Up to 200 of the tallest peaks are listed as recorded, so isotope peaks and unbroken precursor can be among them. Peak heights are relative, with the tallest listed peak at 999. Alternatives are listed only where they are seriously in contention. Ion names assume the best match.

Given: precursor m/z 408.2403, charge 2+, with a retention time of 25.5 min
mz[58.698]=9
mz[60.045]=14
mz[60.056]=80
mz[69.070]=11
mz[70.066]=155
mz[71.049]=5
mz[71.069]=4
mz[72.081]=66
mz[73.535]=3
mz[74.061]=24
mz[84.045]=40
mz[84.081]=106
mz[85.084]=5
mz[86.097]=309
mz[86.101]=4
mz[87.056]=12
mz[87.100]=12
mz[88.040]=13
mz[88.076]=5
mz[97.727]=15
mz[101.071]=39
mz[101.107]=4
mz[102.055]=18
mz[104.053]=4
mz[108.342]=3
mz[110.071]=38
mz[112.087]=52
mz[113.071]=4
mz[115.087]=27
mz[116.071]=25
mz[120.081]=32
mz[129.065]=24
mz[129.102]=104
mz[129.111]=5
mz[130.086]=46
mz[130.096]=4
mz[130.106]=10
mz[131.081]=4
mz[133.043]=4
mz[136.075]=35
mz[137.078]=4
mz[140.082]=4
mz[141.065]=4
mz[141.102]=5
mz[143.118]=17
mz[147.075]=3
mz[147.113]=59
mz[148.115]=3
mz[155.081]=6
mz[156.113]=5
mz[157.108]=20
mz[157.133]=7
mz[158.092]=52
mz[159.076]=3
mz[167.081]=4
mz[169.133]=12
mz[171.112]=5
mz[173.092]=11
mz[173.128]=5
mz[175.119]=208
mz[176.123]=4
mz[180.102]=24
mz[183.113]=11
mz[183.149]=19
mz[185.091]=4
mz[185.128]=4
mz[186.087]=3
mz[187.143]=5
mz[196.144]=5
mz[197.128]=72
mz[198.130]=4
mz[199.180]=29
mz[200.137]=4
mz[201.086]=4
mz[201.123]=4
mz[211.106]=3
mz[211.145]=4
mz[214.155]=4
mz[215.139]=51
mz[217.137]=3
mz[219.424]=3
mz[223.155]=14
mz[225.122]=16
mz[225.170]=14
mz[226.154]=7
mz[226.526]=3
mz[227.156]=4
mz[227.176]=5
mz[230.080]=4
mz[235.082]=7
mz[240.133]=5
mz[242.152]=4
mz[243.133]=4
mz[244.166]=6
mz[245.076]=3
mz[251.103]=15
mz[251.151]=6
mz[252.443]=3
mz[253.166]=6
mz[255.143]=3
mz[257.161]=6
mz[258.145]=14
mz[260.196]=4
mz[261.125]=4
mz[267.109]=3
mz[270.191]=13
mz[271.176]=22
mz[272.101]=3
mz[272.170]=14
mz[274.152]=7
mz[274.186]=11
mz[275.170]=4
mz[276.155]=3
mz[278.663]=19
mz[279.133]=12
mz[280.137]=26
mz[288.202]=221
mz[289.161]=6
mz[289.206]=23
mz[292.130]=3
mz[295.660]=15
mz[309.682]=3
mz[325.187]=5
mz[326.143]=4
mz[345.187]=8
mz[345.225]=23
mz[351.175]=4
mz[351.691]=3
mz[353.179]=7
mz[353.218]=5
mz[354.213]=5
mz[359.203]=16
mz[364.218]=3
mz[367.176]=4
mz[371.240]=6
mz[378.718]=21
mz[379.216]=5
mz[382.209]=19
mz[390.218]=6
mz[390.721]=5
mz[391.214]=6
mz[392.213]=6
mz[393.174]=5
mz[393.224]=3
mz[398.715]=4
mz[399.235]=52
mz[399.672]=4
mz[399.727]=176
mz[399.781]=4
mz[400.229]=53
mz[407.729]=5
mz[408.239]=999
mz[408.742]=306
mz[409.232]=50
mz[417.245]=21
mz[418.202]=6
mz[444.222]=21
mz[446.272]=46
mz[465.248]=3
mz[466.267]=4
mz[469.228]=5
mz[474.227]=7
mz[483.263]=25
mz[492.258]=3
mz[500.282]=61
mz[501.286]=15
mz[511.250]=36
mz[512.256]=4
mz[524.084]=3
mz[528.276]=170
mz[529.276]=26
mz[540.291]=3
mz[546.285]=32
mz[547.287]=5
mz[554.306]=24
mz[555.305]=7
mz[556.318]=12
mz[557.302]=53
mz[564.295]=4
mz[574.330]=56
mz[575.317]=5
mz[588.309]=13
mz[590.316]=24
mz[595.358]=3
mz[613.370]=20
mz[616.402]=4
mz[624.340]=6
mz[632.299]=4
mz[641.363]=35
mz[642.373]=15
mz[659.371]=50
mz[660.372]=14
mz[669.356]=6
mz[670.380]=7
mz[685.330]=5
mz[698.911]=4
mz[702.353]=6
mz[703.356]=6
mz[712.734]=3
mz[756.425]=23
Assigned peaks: y1 (175.12) | y2 (288.20) | y3 (345.23) | y6 (574.33) | b2 (242.15) | b6 (528.28) | b7 (641.36) | y1-H2O (157.11) | y1-NH3 (158.09) | y2-H2O (270.19) | y2-NH3 (271.18) | y6-H2O (556.32) | y6-NH3 (557.30) | y6-H2O²⁺ (278.66) | b2-NH3 (225.12) | b3-H2O (325.19) | b4-H2O (382.21) | b6-NH3 (511.25) | b7-NH3 (624.34) | a1 (101.07) | a2 (214.16) | a6 (500.28) | a7 (613.37) | parent-H2O²⁺ (399.24) | parent-NH3²⁺ (399.73) | parent²⁺ (408.24) | int(GA) (129.07) | int(TG-CO) (131.08) | int(TG-H2O) (141.07) | int(GL-CO) (143.12) | int(TG) (159.08) | int(GL) (171.11) | int(GAG) (186.09) | int(LT-CO) (187.14) | int(LT-H2O) (197.13) | int(LT) (215.14) | imm(T) (74.06) | imm(Q-NH3) (84.05) | imm(L/I) (86.10) | imm(R-NH3) (112.09) | imm(L/I)+i (87.10) | y1+i (176.12) | int(LT-H2O)+i (198.13) | y2+i (289.21) | parent-NH3²⁺+i (400.23) | parent²⁺+i (408.74) | a6+i (501.29) | b6-NH3+i (512.26) | b6+i (529.28)
Match: QLTGAGLR, probability 85%; something else, probability 15%
Calculated mass: 814.4661 Da
Precursor error: -0.1 ppm
Bonds covered: 4 of 7
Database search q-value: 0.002
Precursor neutral mass: 814.466 Da

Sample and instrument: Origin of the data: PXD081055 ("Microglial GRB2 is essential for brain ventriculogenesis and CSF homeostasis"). This sample is of Mus musculus origin. Sample details: material: whole brain; genotype: wild type (Grb2 fl/fl control). The digesting enzyme was trypsin. Peptides were fragmented with HCD and the spectra were recorded on Q Exactive Plus.